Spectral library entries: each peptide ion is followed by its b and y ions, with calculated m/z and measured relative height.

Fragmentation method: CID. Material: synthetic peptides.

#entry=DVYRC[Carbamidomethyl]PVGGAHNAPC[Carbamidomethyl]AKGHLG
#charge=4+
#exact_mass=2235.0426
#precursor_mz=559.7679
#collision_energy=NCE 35
m/z Relative assignment
171.104 10 y5(3+)
189.123 29 y2
192.106 1 y4(2+)
215.103 63 b2
248.127 6 y7(3+)
256.153 7 y5(2+)
280.478 4 y8(3+)
291.672 10 y6(2+)
304.157 12 y9(3+)
326.182 21 y3
342.171 14 y10(3+)
347.652 26 b5(2+)
378.166 16 b3
383.204 32 y4
387.858 62 y11(3+)
396.179 56 b6(2+)
404.857 16 b11(3+)
411.537 29 y12(3+)
420.213 67 y8(2+)
430.544 59 y13(3+)
449.551 132 y14(3+)
455.732 34 y9(2+)
474.224 49 b8(2+)
498.902 35 b14(3+)
502.735 106 b9(2+)
511.299 65 y5
512.753 130 y10(2+)
534.267 240 b4
552.245 173 b15(3+)
581.283 102 y11(2+)
582.336 42 y6
606.783 44 b11(2+)
618.623 30 b17(3+)
620.302 74 y18(3+)
637.630 125 b18(3+)
645.312 76 y13(2+)
663.804 66 b12(2+)
673.823 793 y14(2+)
674.656 999 y19(3+)
683.316 648 b19(3+)
694.298 132 b5
699.323 86 b13(2+)
707.679 16 y20(3+)
723.357 55 y15(2+)
742.366 35 y7
747.849 33 b14(2+)
771.883 24 y16(2+)
791.350 35 b6
827.864 15 b15(2+)
839.419 60 y8
851.899 9 y17(2+)
863.383 28 b16(2+)
890.419 46 b7
910.456 21 y9
927.430 7 b17(2+)
929.949 14 y18(2+)
947.440 41 b8
1004.462 12 b9
1011.481 1 y19(2+)
1024.470 12 b19(2+)
1024.499 12 y10
1075.499 19 b10
1081.013 1 b20(2+)
1212.558 1 b11
1232.595 1 y12
1326.601 2 b12
1397.638 2 b13
$$$$

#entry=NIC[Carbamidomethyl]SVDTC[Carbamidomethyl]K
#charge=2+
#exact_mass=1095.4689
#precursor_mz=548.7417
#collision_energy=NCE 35
m/z Relative assignment
228.134 207 b2
262.113 5 y4(2+)
307.143 23 y2
388.165 108 b3
408.191 59 y3
435.178 63 y7(2+)
475.197 25 b4
491.720 36 y8(2+)
523.218 142 y4
574.265 21 b5
622.286 58 y5
689.292 43 b6
709.319 213 y6
790.340 12 b7
869.349 999 y7
950.371 16 b8
982.433 2 y8
$$$$

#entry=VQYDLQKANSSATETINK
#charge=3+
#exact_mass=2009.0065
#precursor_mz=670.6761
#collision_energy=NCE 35
m/z Relative assignment
228.134 90 b2
261.156 19 y2
302.669 9 y5(2+)
353.193 23 y6(2+)
374.240 12 y3
391.198 34 b3
432.227 12 y8(2+)
438.235 15 b7(2+)
473.753 28 b8(2+)
475.287 38 y4
506.225 27 b4
530.775 83 b9(2+)
568.283 15 y11(2+)
574.291 50 b10(2+)
604.330 77 y5
617.807 101 b11(2+)
619.309 43 b5
632.331 81 y12(2+)
653.325 374 b12(2+)
696.360 21 y13(2+)
703.849 13 b13(2+)
705.378 123 y6
747.367 52 b6
768.370 20 b14(2+)
776.415 83 y7
810.415 127 y15(2+)
863.447 73 y8
875.436 62 b16(2+)
875.462 62 b7
891.947 999 y16(2+)
932.458 42 b17(2+)
946.499 11 b8
950.479 77 y9
1060.542 10 b9
1064.522 23 y10
1135.559 4 y11
1147.574 9 b10
1305.643 2 b12
$$$$

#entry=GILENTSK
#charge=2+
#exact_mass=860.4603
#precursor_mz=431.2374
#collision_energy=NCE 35
m/z Relative assignment
147.113 14 y1
171.113 213 b2
225.121 1 y4(2+)
234.145 17 y2
284.197 102 b3
335.193 13 y3
346.185 415 y6(2+)
402.727 12 y7(2+)
413.239 78 b4
449.235 81 y4
527.282 6 b5
578.278 315 y5
628.330 13 b6
691.362 999 y6
715.362 16 b7
$$$$